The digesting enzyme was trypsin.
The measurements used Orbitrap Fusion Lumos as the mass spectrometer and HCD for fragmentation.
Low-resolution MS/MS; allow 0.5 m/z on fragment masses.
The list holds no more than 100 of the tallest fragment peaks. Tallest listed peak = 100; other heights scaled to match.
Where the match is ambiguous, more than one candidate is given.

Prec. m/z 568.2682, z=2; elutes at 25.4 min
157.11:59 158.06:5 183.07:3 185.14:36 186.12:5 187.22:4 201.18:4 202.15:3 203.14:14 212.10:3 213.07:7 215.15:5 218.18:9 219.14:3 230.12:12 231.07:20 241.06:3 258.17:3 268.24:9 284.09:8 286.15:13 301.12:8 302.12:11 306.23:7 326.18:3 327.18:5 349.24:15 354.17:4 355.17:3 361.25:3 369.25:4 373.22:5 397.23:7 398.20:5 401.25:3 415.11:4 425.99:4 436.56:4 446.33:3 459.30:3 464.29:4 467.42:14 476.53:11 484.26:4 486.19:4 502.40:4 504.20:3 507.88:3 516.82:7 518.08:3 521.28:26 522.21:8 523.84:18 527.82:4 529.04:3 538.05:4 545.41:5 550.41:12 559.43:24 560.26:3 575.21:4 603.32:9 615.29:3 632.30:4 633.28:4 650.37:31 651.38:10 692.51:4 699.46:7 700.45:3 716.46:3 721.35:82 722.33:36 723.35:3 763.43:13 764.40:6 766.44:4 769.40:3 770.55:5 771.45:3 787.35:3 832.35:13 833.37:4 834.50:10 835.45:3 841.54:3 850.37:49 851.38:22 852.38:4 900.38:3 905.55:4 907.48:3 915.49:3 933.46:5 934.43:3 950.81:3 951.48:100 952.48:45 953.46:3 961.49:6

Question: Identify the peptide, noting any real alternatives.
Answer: ALTEAEGDMAK
Confidence: confident

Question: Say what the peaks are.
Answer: 157.11 a2; 185.14 b2; 201.18 y2-NH3; 218.18 y2; 258.17 a3; 268.24 b3-H2O; 286.15 b3; 349.24 y3; 397.23 b4-H2O; 464.29 y4; 467.42 y9-H2O++; 476.53 y9++; 486.19 b5; 504.20 y5-NH3; 521.28 y5; 522.21 y5 isotope; 523.84 y10-H2O++; 559.43 precursor-H2O++; 615.29 b6; 632.30 y6-H2O; 633.28 y6-NH3; 650.37 y6; 651.38 y6 isotope; 721.35 y7; 722.33 y7 isotope; 769.40 b8-H2O; 787.35 b8; 832.35 y8-H2O; 850.37 y8; 851.38 y8 isotope; 900.38 b9-H2O; 933.46 y9-H2O; 951.48 y9; 952.48 y9 isotope

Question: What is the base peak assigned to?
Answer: The peak at m/z 951.48 belongs to y9, i.e. the last 9 residues (TEAEGDMAK), charge 1+.

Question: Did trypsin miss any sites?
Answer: None present.

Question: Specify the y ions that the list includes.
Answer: y2, y3, y4, y5, y6, y7, y8 and y9.